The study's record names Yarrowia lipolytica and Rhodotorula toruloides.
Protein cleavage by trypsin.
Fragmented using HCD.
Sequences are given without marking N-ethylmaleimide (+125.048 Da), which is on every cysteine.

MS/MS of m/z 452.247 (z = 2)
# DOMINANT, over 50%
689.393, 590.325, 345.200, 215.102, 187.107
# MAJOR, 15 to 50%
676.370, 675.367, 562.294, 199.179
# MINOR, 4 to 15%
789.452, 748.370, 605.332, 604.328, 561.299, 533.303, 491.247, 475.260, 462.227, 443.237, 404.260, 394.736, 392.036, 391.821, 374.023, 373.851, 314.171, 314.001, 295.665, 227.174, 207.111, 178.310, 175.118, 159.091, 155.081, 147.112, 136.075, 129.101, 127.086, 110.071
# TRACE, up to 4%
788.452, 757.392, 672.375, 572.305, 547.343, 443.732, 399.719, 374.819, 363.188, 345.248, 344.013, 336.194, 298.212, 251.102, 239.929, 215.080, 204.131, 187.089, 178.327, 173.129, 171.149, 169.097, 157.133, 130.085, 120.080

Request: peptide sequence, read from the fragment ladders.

Taking the precursor at m/z 452.247 with its charge of 2+, we get a neutral mass of 902.479 Da.

y series, C-terminal end first, starting from the mass of water plus a proton (19.018):
y1 147.112: +128.094 = K
y3 404.260: +257.148 = a gap that may be E + K, or R + T (this step gives no order)
y4 533.303: +129.043 = E
y5 590.325: +57.022 = G
y6 689.393: +99.068 = V
y7 788.452: +99.059 = V
MH+ minus the last y ion: 115.03 = D

b ions: N-terminus first, starting mass one proton (1.007):
b2 215.102: +214.095 = a gap that may be D + V (this step gives no order)
b3 314.171: +99.069 = V
b 757.392: +443.221 = an unread stretch
Difference between MH+ less water and the last b ion: 128.08 = K

Putting the steps together: DVVGE<gap 257.148>K. This is not a full sequence.

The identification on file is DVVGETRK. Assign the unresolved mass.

The gap of 257.148 is TR, calculated 257.149.
The peptide's calculated mass is 902.482 Da.

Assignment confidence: 99%
Annotated peaks:
129.101: y1-H2O
130.085: y1-NH3
147.112: y1
187.107: a2
215.102: b2
295.665: y5^2+
314.171: b3
336.194: y6-H2O^2+
345.200: y6^2+
394.736: y7^2+
404.260: y3
443.237: precursor-H2O^2+
443.732: precursor-NH3^2+
533.303: y4
590.325: y5
672.375: y6-NH3
689.393: y6
757.392: b7
788.452: y7